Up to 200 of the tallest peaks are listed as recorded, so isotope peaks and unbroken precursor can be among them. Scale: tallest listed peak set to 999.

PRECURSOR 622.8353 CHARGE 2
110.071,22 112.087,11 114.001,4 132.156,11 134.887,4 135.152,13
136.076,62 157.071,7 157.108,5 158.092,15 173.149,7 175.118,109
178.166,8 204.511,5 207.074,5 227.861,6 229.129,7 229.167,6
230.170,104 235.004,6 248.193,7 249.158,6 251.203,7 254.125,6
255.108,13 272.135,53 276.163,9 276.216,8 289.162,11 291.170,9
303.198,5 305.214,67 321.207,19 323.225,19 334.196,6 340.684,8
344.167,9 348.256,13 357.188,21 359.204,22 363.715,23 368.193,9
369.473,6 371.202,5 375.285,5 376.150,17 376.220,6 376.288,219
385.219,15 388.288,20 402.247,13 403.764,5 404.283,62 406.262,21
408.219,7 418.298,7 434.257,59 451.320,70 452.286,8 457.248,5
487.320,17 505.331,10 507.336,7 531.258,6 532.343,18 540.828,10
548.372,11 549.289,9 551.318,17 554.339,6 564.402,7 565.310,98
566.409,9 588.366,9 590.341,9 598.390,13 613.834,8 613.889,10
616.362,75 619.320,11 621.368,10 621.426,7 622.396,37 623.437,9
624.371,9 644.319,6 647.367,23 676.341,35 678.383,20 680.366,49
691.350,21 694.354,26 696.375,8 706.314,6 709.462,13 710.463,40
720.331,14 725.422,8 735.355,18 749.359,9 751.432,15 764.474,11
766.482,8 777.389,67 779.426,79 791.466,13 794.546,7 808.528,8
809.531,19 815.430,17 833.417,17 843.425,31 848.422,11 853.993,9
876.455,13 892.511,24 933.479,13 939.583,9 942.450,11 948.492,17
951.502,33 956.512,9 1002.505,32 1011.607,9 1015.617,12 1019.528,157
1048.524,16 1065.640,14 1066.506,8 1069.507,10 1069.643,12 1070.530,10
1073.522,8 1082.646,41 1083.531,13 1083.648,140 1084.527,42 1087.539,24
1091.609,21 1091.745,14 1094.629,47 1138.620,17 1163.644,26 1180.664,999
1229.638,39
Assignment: (+304.21)-VM(+15.99)EYINR (confidence 0.99)
Elemental formula: C48[13C]7H90N12[15N]2O16S
Monoisotopic mass: 1243.6555 Da
Explained intensity: 29%
Bonds covered: 6 of 6
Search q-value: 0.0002
Precursor neutral mass: 1243.656 Da
Marked peaks:
112.09 → immonium R-NH3
135.15 → reporter ion
136.08 → immonium Y
157.11 → y1-H2O
158.09 → y1-NH3
175.12 → y1
272.14 → y2-NH3
289.16 → y2
305.21 → cleaved tag
376.29 → a1
385.22 → y3-NH3
402.25 → y3
404.28 → b1
487.32 → b2-CH4SO
551.32 → b2
565.31 → y4
613.83 → p-H2O++
616.36 → b3-CH4SO
676.34 → y5-H2O
680.37 → b3
694.35 → y5
777.39 → y6-CH4SO
779.43 → b4-CH4SO
815.43 → a4
843.43 → b4
892.51 → b5-CH4SO
956.51 → b5

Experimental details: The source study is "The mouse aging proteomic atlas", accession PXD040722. The analysed material came from Mus musculus. Sample conditions: strain: C57BL/6J; genotype: wild type; mixed in run: ages 6, 15, 24 and 30 months. Proteolysis: trypsin. Spectra from Orbitrap Fusion Lumos.